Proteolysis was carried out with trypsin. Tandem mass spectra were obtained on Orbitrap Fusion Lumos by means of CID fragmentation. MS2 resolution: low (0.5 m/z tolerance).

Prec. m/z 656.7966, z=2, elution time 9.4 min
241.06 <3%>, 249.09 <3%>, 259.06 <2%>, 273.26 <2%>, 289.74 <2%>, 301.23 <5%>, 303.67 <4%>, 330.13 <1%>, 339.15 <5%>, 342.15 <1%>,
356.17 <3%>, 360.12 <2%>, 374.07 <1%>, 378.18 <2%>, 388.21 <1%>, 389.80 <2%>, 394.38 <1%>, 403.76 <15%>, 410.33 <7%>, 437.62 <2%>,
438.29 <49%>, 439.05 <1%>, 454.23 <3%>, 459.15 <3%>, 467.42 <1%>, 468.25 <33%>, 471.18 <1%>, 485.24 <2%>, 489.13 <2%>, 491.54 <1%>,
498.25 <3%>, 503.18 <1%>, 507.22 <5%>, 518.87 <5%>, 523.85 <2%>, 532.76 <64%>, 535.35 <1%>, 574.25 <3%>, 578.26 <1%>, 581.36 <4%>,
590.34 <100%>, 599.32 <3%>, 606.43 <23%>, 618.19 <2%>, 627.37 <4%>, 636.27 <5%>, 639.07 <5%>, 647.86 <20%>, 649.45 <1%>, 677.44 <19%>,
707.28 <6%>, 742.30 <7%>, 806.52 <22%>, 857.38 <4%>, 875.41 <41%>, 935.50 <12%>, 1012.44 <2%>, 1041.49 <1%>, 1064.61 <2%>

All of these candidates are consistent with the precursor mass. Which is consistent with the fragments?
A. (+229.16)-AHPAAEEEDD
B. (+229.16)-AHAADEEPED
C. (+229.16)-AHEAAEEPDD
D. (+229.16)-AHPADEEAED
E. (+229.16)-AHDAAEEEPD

Final answer: A, (+229.16)-AHPAAEEEDD. The matched b and y ions number 20 for A, 8 for B, 8 for C, 8 for D and 8 for E.

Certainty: high, 99%
Fragment matches:
* 249.09 = y2
* 301.23 = b1
* 360.12 = y3-H2O
* 378.18 = y3
* 403.76 = b6++
* 410.33 = a2
* 438.29 = b2
* 468.25 = b7++
* 507.22 = y4
* 532.76 = b8++
* 590.34 = b9++
* 606.43 = b4
* 636.27 = y5
* 647.86 = precursor-H2O++
* 677.44 = b5
* 707.28 = y6
* 806.52 = b6
* 857.38 = y8-H2O
* 875.41 = y8
* 935.50 = b7
* 1064.61 = b8